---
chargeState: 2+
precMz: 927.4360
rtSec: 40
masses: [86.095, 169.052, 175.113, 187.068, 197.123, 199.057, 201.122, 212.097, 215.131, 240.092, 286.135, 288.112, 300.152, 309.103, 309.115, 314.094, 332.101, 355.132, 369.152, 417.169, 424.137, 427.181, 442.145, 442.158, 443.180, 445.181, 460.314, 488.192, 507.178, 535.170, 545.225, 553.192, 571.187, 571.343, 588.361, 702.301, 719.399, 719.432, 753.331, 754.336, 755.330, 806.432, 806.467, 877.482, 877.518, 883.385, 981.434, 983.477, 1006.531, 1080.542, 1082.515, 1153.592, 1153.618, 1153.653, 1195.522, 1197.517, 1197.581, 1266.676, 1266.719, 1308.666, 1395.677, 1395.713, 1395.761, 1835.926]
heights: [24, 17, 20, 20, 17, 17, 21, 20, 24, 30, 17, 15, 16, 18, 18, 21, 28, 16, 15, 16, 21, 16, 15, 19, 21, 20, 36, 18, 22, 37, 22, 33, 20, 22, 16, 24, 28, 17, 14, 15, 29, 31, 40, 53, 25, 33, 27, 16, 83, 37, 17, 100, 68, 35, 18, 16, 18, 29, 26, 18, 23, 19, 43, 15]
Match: EGANSEIFEASMQSLLK (confidence 90%)
Modified residues: none | Molecular formula: C79H128N20O29S | Monoisotopic mass: 1852.8877 Da | Matched intensity: 30% | Bonds covered: 10 of 16 | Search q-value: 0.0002 | Precursor neutral mass: 1852.857 Da | Residues the ladder does not order: E1-G2, A3-S5, S14-K17
Fragment assignments: 1153.592 y_10 | 1006.531 y_9 | 877.482 y_8 | 460.314 y_4 | 806.432 y_7 | 1266.676 y_11 | 719.399 y_6 | 86.095 Imm-L/I | 571.343 y_5-NH3 | 187.068 b_2 | 1395.713 y_12 | 442.158 b_5-NH3 | 588.361 y_5 | 355.132 b_4-NH3

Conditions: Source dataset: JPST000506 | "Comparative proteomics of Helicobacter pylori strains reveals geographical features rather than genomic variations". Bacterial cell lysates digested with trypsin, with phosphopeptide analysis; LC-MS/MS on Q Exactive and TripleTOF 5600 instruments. Sample conditions: organism: Helicobacter pylori. Enzyme: trypsin.